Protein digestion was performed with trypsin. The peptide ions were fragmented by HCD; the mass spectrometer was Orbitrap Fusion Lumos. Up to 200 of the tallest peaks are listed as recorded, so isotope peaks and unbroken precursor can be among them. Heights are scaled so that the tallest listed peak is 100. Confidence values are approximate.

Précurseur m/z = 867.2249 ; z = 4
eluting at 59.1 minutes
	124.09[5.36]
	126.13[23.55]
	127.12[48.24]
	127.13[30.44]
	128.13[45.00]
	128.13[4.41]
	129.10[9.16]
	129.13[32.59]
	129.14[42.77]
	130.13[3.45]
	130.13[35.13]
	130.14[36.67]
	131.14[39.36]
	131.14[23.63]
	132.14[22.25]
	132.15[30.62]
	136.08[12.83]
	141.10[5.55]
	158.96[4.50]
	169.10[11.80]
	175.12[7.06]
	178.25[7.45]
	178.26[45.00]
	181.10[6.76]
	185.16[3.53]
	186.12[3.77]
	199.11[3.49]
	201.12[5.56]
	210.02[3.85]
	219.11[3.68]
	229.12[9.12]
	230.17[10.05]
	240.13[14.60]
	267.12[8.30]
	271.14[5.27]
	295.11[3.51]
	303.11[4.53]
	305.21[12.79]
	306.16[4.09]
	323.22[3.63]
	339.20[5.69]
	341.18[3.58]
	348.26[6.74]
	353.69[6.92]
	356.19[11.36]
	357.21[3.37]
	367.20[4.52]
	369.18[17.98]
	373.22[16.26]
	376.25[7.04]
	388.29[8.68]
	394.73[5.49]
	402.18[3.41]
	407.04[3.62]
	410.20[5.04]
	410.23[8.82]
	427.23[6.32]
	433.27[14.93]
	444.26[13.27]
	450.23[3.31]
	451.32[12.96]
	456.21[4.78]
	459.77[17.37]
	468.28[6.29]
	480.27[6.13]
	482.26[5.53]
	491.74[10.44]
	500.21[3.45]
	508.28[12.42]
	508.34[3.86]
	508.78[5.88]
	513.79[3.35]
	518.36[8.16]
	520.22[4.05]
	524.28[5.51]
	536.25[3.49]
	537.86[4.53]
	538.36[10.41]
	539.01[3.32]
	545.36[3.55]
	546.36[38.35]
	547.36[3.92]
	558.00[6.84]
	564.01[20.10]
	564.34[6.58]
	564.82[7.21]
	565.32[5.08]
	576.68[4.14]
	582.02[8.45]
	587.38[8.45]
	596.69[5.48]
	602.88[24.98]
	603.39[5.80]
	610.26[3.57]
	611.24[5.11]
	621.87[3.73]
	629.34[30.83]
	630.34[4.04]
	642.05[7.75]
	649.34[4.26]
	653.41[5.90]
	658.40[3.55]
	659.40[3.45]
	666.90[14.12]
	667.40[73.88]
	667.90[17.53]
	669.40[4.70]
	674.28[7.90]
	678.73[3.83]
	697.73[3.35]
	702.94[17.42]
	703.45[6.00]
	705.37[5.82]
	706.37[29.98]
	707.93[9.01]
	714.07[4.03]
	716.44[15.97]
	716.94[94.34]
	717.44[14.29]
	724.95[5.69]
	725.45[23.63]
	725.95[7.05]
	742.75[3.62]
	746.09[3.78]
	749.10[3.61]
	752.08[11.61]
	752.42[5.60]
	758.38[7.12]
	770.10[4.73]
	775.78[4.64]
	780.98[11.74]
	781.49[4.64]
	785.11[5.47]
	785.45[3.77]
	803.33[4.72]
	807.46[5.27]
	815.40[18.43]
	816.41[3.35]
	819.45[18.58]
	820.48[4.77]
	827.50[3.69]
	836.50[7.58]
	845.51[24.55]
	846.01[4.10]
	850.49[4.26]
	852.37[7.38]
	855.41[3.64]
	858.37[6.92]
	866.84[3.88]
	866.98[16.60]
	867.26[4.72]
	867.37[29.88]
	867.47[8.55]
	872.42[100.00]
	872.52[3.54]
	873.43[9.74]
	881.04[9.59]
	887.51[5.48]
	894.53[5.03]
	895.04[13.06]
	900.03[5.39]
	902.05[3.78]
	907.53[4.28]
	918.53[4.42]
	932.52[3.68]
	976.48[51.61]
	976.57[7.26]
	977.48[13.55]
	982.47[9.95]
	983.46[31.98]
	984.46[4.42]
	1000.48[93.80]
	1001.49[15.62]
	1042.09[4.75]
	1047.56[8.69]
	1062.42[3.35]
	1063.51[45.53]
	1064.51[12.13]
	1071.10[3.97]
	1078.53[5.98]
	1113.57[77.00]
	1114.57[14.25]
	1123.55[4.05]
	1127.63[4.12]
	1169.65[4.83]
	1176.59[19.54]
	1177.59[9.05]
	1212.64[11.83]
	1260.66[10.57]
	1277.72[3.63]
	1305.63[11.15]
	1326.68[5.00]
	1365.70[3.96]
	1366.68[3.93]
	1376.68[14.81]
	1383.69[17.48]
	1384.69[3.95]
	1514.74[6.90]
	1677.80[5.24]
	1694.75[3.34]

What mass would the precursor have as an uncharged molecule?
3464.870 Da, obtained as 4 × (m/z − 1.00728).

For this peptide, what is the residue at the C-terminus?
R (arginine).

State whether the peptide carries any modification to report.
Modified: yes (a TMTpro tag on K5 and a TMTpro tag on K9).

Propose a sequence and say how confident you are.
AGIPK(+304.21)EEVK(+304.21)EVYMGNVIQGGEGQAPTR (99%)

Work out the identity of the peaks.
126.13,reporter
127.12,reporter
127.13,reporter
128.13,reporter
128.13,reporter
129.13,reporter
129.14,reporter
130.13,reporter
130.13,reporter
130.14,reporter
131.14,reporter
131.14,reporter
132.14,reporter
132.15,reporter
136.08,immonium Y
175.12,y1+
271.14,internal-GNV
303.11,internal-MGN
305.21,whole tag
339.20,b4+
356.19,y3-NH3+
373.22,y3+
402.18,internal-MGNV
427.23,y4-NH3+
444.26,y4+
491.74,y10-H2O++
564.01,b10+++
564.34,b10+++ iso1
629.34,y6+
630.34,y6+ iso1
659.40,internal-PK(+304.21)E
714.07,b14+++
752.08,b15+++
752.42,b15+++ iso1
758.38,y7+
780.98,b9++
781.49,b9++ iso1
785.11,b16+++
785.45,b16+++ iso1
815.40,y8+
816.41,y8+ iso1
836.50,b10-H2O++
845.51,b10++
846.01,b10++ iso1
872.42,y9+
873.43,y9+ iso1
887.51,internal-PK(+304.21)EEV
895.04,b11++
976.57,b12++
982.47,y10-H2O+
983.46,y10-NH3+
984.46,y10-NH3+ iso1
1000.48,y10+
1001.49,y10+ iso1
1042.09,b13++
1113.57,y11+
1114.57,y11+ iso1
1127.63,b15++
1212.64,y12+
1326.68,y13+
1365.70,y14-H2O+
1366.68,y14-NH3+
1383.69,y14+
1384.69,y14+ iso1
1514.74,y15+
1677.80,y16+

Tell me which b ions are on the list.
b4, b9, b10, b11, b12, b13, b14, b15 and b16.

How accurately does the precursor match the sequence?
The error is +3.5 ppm, given a calculated m/z of 867.2218.

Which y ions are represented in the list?
y1, y3, y4, y6, y7, y8, y9, y10, y11, y12, y13, y14, y15 and y16.

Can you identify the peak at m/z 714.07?
The peak at m/z 714.07 is assigned to b14+++, which represents the first 14 residues (AGIPKEEVKEVYMG), charge 3+.